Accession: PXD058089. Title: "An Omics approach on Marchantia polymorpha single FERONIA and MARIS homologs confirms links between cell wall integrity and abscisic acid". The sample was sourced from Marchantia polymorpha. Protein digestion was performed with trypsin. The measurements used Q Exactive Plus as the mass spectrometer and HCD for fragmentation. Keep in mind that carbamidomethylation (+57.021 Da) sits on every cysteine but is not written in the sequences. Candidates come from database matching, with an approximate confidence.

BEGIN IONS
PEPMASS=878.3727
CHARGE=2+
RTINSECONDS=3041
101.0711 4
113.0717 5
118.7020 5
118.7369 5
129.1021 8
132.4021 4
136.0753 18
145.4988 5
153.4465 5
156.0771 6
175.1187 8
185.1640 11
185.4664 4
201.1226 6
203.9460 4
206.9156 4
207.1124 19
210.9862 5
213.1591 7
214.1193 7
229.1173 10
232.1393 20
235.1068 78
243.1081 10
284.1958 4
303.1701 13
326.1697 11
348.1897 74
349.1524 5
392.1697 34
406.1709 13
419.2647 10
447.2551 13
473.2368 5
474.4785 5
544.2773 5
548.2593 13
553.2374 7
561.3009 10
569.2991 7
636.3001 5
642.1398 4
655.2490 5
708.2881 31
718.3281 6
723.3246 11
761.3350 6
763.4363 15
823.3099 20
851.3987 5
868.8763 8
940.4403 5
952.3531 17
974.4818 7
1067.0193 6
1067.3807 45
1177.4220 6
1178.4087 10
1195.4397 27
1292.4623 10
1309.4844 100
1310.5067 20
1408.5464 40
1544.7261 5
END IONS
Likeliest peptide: YAIVNQDEDCGVCGR - 0.99
Modifications: only the fixed ones
Monoisotopic mass: 1754.7352 Da
Backbone bonds with an ion: 12 of 14
Neutral mass: 1754.731 Da
Order taken from the database: Y1-A2, G11-V12
Marked peaks:
y1: 175.1187
y2: 232.1393
y3: 392.1697
y5: 548.2593
y6: 708.2881
y7: 823.3099
y8: 952.3531
y9: 1067.3807
y10: 1195.4397
y11: 1309.4844
y11++: 655.2490
y12: 1408.5464
b2: 235.1068
b3: 348.1897
b4: 447.2551
b5: 561.3009
y10-H2O: 1177.4220
y10-NH3: 1178.4087
y11-NH3: 1292.4623
b5-NH3: 544.2773
a2: 207.1124
a4: 419.2647
internal IV-CO: 185.1640
internal IV: 213.1591
internal VN: 214.1193
internal NQ: 243.1081
internal AIV: 284.1958
immonium Q: 101.0711
immonium Y: 136.0753